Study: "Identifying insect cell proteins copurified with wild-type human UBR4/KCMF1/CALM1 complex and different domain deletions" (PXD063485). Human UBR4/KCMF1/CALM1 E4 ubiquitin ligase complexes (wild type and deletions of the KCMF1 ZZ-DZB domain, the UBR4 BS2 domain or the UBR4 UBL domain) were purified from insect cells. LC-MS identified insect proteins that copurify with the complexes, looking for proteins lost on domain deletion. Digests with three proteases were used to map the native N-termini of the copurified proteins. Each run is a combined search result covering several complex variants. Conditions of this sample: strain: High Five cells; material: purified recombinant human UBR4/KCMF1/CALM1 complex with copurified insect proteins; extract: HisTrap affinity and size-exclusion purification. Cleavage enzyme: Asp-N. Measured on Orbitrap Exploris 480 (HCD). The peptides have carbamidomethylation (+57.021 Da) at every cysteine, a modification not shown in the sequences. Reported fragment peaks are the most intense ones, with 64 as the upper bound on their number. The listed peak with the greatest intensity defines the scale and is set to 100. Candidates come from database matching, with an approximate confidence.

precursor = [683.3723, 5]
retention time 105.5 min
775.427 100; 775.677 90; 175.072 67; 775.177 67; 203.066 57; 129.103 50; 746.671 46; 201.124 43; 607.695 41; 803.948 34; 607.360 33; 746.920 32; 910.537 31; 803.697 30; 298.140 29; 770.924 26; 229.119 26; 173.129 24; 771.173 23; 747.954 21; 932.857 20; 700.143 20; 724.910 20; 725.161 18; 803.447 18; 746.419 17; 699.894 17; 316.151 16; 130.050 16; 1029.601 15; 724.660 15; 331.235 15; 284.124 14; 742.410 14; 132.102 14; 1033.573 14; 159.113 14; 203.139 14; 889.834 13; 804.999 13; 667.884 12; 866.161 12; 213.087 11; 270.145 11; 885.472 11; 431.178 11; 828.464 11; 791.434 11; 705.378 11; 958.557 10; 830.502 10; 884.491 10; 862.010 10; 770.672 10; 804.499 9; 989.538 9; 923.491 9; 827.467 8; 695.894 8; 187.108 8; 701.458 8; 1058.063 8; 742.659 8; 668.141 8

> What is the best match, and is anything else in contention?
{"DSLDSVEALLKKHEDFEKSLVAQEEKIKAL": "99%"}

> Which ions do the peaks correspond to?
132.102: y1 | 175.072: a2 | 203.066: b2 | 203.139: y2 | 298.140: b3-H2O | 316.151: b3 | 331.235: y3 | 431.178: b4 | 701.458: y6 | 705.378: y18^3 | 828.464: y21^3 | 830.502: y7 | 866.161: y22^3 | 889.834: y23^3 | 932.857: y24^3 | 958.557: y8 | 1029.601: y9